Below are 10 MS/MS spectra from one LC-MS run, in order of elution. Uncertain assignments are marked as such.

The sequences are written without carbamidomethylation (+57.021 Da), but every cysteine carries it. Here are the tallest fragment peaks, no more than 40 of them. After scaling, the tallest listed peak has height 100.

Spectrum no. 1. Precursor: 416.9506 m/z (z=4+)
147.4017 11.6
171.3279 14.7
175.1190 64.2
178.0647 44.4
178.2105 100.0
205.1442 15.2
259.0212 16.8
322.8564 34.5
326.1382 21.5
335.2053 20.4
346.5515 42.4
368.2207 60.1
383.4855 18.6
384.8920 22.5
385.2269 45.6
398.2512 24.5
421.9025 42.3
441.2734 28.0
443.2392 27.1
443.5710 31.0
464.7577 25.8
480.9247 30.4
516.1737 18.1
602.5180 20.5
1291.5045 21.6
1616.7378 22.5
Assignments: -
Proposed sequence: unidentified

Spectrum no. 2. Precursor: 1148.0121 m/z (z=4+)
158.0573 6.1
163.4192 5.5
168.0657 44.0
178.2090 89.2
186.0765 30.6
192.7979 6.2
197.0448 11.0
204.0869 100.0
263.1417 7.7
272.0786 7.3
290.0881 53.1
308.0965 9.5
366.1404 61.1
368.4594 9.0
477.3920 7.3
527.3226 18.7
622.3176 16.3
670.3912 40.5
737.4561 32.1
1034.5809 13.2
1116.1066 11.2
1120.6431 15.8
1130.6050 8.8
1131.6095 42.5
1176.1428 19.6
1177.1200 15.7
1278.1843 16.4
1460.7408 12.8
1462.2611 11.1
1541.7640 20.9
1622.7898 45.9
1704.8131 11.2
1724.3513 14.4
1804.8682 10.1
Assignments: -
Proposed sequence: no reliable match

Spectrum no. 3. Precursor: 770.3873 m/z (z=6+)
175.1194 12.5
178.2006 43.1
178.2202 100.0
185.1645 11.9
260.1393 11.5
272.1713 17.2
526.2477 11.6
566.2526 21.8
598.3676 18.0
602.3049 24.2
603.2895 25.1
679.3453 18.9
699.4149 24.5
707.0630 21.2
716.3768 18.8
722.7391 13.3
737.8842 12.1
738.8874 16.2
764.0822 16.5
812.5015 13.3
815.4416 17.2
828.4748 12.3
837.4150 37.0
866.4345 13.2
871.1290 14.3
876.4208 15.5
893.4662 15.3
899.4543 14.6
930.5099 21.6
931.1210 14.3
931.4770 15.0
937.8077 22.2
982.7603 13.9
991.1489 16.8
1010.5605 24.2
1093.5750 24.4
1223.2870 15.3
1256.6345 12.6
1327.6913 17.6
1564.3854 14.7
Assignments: -
Proposed sequence: none found

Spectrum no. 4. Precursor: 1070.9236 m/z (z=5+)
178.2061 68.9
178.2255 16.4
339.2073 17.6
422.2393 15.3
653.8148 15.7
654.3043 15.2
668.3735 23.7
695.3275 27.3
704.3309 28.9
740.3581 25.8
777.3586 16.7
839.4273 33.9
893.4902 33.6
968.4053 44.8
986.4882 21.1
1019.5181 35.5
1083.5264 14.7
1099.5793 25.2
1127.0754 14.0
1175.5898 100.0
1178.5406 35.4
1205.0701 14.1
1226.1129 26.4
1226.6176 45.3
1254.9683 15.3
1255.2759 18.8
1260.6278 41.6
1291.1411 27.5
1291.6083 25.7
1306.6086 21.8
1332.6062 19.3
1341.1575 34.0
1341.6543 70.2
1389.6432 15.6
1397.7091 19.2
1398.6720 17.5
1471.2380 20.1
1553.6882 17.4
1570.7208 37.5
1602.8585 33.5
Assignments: -
Proposed sequence: none found

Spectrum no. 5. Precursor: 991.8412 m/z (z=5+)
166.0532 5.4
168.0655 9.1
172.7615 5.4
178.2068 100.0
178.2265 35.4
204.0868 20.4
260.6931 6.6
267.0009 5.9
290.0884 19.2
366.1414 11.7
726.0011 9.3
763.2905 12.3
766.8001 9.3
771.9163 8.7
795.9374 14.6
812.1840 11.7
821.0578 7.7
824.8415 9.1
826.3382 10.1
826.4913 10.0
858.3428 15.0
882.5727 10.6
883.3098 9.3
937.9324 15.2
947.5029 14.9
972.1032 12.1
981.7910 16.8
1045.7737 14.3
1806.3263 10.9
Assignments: -
Proposed sequence: unknown

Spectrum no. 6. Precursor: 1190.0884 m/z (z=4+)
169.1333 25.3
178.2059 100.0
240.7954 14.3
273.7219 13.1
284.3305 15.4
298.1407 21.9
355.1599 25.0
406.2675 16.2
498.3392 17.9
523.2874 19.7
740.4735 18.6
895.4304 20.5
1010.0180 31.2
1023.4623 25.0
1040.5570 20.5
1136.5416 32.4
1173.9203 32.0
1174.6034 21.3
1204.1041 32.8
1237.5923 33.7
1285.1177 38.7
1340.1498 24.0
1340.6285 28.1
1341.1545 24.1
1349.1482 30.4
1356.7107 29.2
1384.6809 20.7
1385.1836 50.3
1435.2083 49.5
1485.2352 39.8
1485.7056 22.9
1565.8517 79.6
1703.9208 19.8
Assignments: -
Proposed sequence: not identified

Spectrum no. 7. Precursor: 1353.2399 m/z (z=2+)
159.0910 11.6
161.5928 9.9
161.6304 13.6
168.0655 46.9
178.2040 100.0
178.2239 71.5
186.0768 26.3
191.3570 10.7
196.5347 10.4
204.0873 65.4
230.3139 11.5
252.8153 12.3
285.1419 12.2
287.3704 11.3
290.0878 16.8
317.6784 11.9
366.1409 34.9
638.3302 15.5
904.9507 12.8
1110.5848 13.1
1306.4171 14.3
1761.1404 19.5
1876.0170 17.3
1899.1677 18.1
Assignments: -
Proposed sequence: not identified

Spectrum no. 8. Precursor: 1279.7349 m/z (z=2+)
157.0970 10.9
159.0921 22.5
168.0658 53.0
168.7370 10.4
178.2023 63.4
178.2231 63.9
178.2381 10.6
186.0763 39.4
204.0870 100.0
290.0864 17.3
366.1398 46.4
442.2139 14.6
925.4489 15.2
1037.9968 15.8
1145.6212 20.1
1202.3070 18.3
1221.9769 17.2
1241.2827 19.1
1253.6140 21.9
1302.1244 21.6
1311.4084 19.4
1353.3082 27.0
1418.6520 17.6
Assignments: -
Proposed sequence: unassigned

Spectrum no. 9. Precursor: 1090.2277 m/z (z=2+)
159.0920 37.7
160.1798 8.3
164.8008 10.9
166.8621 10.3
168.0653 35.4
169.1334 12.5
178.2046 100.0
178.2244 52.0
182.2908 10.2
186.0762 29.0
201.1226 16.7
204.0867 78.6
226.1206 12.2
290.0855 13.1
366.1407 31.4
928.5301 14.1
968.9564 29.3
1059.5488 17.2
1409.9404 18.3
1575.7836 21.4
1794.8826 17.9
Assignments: -
Proposed sequence: unidentified

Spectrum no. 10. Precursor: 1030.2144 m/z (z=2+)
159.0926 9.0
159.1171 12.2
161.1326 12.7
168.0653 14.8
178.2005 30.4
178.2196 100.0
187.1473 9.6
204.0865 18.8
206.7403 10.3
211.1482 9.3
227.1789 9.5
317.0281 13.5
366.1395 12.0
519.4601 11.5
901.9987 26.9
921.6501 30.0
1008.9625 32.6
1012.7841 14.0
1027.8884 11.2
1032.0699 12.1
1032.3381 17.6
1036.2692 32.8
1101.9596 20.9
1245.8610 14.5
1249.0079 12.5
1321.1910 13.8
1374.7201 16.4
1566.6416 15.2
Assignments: -
Proposed sequence: no peptide assigned

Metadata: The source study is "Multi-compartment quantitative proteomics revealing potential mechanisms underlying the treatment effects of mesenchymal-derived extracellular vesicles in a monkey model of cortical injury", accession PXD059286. Organism of origin: Macaca mulatta. Recorded for this sample: material: depleted plasma; health: cortical injury of primary motor cortex; time: 14 days after injury (before second infusion). Proteolysis: trypsin. Instrument and fragmentation method: Orbitrap Fusion Lumos, HCD.